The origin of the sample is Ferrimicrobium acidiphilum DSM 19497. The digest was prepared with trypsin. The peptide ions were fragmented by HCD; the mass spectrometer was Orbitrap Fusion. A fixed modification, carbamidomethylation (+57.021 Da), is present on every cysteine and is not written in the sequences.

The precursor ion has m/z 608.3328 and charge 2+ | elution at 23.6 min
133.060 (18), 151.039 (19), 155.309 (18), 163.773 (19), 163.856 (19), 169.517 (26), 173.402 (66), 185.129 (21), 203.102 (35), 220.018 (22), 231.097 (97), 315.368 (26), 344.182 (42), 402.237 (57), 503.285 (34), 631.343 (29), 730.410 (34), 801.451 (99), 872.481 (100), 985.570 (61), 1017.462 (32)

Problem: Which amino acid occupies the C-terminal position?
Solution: Lysine [K].

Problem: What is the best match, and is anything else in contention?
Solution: TELAAVQTPTGK (0.99)

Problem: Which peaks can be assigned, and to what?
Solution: 402.237: y4+; 503.285: y5+ +T; 631.343: y6+ +Q; 730.410: y7+ +V; 801.451: y8+ +A; 872.481: y9+ +A; 985.570: y10+ +L; 231.097: b2+ +TE; 344.182: b3+ +L; 203.102: a2+; 185.129: LA internal

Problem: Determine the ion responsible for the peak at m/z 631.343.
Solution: For m/z 631.343, the assignment is y6+: the last 6 residues (QTPTGK), charge 1+.

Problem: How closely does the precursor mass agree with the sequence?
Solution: theoretical_mz=608.3326; error=+0.3 ppm.